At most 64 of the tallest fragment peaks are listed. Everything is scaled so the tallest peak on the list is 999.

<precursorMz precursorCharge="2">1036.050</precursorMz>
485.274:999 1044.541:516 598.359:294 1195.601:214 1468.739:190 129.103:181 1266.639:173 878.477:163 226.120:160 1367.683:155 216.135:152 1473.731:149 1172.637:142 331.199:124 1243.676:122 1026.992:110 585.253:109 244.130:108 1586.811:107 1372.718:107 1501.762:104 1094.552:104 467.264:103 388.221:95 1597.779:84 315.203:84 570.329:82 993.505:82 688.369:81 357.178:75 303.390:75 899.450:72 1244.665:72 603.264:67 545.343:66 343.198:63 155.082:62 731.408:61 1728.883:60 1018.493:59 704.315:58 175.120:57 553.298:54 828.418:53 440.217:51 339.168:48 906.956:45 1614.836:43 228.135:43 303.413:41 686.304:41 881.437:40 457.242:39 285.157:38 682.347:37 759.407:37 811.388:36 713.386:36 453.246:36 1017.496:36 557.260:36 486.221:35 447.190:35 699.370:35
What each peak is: 331.199 is y3; 388.221 is y4; 485.274 is y5; 598.359 is y6; 713.386 is y7; 1044.541 is y10; 1172.637 is y11; 1243.676 is y12; 1372.718 is y13; 1501.762 is y14; 1614.836 is y15; 1728.883 is y16; 244.130 is b3; 343.198 is b4; 457.242 is b5; 570.329 is b6; 699.370 is b7; 828.418 is b8; 899.450 is b9; 1473.731 is b14; 1586.811 is b15; 129.103 is y1-18; 467.264 is y5-18; 155.082 is b2-18; 226.120 is b3-18; 440.217 is b5-17; 553.298 is b6-17; 682.347 is b7-17; 811.388 is b8-17; 881.437 is b9-18; 216.135 is a3; 315.203 is a4; 228.135 is int(NL); 285.157 is int(AVN); 339.168 is int(PGPS); 357.178 is int(NLE); 447.190 is int(PYAD); 486.221 is int(NLEE)
Proposed peptide: ATAVNLEEAKPYADIPGPSK
Confidence: 0.90
Chemical formula: C92H147N23O31
Intensity explained: 67%
Cleavages seen: 13 of 19
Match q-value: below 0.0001
Protein: Probable cytochrome P450 12e1, mitochondrial (Cyp12e1, Q9VGZ0)
Residues: 27-46
Organism: Drosophila melanogaster
Residues the ladder does not order: A1-A3, P11-A13, P18-K20

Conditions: The origin of the sample is Drosophila melanogaster. Digested with trypsin. For these spectra the fragmentation method was HCD.